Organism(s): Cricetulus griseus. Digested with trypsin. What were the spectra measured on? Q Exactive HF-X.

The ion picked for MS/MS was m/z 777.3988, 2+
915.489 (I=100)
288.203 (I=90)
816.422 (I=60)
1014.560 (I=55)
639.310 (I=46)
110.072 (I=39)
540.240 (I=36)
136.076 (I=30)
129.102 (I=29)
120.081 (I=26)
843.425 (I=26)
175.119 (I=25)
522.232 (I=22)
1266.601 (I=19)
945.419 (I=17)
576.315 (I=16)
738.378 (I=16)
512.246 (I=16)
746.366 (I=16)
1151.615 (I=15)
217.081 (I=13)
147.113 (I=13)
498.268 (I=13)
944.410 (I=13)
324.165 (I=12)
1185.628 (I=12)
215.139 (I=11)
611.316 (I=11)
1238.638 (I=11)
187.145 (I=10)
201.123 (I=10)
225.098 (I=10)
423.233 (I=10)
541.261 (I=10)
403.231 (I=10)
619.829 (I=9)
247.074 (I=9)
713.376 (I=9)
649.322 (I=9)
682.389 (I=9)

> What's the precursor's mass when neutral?
1552.783 Da = 2 × (m/z − 1.00728).

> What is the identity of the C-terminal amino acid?
R (arginine).

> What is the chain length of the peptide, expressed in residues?
Length: 14 residues.

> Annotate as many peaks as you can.
- 110.072: imm(H)
- 175.119: y1
- 217.081: b2
- 225.098: int(SH)
- 288.203: y2
- 324.165: int(VSH)
- 403.231: y3
- 423.233: int(VSHV)
- 512.246: a5
- 522.232: b5-H2O
- 540.240: b5
- 576.315: y10++
- 611.316: y11-NH3++
- 619.829: y11++
- 639.310: b6
- 738.378: b7
- 816.422: y7
- 915.489: y8
- 1014.560: y9
- 1151.615: y10
- 1238.638: y11
- 1266.601: b12

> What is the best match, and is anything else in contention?
TN[Deamidated]VSHVVGQLDDIR (near certain, 98%)

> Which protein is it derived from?
N-acetylglucosamine-1-phosphotransferase subunits alpha/beta (Gnptab, A0A8C2MUK7), residues 1109 to 1122 (not unique: other genes encoding it, 1).